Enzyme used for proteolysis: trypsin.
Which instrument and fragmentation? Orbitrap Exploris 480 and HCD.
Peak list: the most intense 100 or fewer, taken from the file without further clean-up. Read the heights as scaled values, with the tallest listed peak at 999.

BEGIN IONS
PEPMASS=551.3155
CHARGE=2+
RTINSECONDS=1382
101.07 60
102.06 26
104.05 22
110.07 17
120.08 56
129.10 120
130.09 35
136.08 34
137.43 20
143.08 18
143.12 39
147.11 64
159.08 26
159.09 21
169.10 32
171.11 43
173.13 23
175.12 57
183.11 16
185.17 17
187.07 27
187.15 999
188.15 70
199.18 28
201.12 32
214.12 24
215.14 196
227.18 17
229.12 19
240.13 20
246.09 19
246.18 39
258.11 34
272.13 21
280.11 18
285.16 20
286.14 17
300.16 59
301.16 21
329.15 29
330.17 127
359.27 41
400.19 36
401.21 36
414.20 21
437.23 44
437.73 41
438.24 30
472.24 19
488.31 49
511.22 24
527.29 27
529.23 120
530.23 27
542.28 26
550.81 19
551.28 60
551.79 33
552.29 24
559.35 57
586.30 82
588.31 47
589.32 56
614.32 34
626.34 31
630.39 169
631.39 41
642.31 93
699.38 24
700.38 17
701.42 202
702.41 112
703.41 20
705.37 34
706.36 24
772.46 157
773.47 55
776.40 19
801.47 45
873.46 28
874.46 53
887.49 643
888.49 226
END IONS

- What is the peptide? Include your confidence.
  TLDAAAAEIVK
Confidence: near certain, 99%

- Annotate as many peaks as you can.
  147.11	y1
246.18	y2
359.27	y3
488.31	y4
559.35	y5
630.39	y6
701.42	y7
772.46	y8
887.49	y9
215.14	b2
330.17	b3
401.21	b4
472.24	b5
614.32	b7
129.10	y1-H2O
130.09	y1-NH3
187.15	a2
143.08	int AA
159.08	int DA-CO
187.07	int DA
201.12	int LD-CO
214.12	int AAA
229.12	int LD
258.11	int DAA
272.13	int AAE
285.16	int AAAA
300.16	int LDA
329.15	int DAAA
102.06	Imm-E
188.15	a2 M+1
301.16	int LDA M+1
631.39	y6 M+1
773.47	y8 M+1
888.49	y9 M+1

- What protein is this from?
  Chemotaxis protein (C3Y92_12585, A0A4P6HLF4, Solidesulfovibrio carbinolicus), residues 143 to 153.